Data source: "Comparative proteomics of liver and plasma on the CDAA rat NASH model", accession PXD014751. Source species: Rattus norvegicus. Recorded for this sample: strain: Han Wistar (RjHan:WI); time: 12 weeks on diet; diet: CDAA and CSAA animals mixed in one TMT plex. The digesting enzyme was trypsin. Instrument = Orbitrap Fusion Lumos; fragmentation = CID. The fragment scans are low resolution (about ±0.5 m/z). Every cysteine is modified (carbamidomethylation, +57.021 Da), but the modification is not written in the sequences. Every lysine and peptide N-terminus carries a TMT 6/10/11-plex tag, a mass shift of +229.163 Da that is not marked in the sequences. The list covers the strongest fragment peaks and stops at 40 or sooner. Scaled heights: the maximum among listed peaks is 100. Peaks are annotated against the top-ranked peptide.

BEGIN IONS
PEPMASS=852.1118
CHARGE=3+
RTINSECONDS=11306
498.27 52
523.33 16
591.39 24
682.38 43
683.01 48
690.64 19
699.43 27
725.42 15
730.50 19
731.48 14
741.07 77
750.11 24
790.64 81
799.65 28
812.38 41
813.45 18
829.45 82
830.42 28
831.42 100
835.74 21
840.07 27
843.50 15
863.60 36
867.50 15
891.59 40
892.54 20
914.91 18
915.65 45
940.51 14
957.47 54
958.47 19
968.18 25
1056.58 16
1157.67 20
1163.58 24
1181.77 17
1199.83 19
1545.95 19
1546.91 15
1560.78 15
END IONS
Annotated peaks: 829.45 (y7), 957.47 (y8), 1056.58 (y9), 1157.67 (y10), 730.50 (b5), 867.50 (b6), 498.27 (b7++), 591.39 (b8++), 699.43 (b10++), 750.11 (b11++), 799.65 (b12++), 863.60 (b13++), 940.51 (y8-NH3), 1163.58 (b8-H2O), 690.64 (b10-H2O++), 741.07 (b11-H2O++), 790.64 (b12-H2O++), 1181.77 (b8 or b19-H2O++), 830.42 (y7 M+1), 958.47 (y8 M+1)
Candidates, best first:
- TTINAHQWSETVQPIMEALR (prob. 0.90)
Theoretical neutral mass: 2553.3212 Da; Precursor error: -3.0 ppm; Precursor neutral mass: 2553.314 Da; Peptide ends: one end was not made by the enzyme